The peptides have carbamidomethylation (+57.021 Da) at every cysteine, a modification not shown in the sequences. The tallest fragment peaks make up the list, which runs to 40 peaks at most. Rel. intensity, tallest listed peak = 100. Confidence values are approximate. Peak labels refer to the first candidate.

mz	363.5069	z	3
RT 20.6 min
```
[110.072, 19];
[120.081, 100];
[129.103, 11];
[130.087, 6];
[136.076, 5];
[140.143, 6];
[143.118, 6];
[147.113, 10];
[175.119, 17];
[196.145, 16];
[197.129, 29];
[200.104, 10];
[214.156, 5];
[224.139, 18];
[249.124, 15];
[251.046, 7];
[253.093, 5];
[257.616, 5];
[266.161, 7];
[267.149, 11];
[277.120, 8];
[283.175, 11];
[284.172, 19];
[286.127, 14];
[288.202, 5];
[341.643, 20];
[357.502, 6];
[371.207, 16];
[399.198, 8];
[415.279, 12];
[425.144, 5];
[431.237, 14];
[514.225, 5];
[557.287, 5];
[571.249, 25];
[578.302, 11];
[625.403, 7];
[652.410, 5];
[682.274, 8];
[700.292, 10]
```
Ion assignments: 147.113 [y1] | 284.172 [y2] | 399.198 [y3] | 200.104 [y3++] | 514.225 [y4] | 257.616 [y4++] | 571.249 [y5] | 286.127 [y5++] | 700.292 [y6] | 129.103 [y1-H2O] | 130.087 [y1-NH3] | 266.161 [y2-H2O] | 267.149 [y2-NH3] | 277.120 [y5-H2O++] | 682.274 [y6-H2O] | 341.643 [y6-H2O++] | 224.139 [b2-H2O] | 371.207 [b3-H2O] | 214.156 [a2] | 357.502 [parent-H2O+++] | 253.093 [int(DH)] | 425.144 [int(GDDH)] | 110.072 [imm H] | 120.081 [imm F]
Suggested sequence: QLFEGDDHK (very strong)
Modified residues: none; Theoretical neutral mass: 1087.4934 Da; Precursor error: +5.0 ppm; Explained intensity: 68%; Protein match: Adenylosuccinate lyase (ADSL, P30566); Measured neutral mass: 1087.499 Da; Order not shown by the fragments: Q1-F3

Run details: Sample from Homo sapiens. Digestion: trypsin. Run on Q Exactive, fragmented with HCD.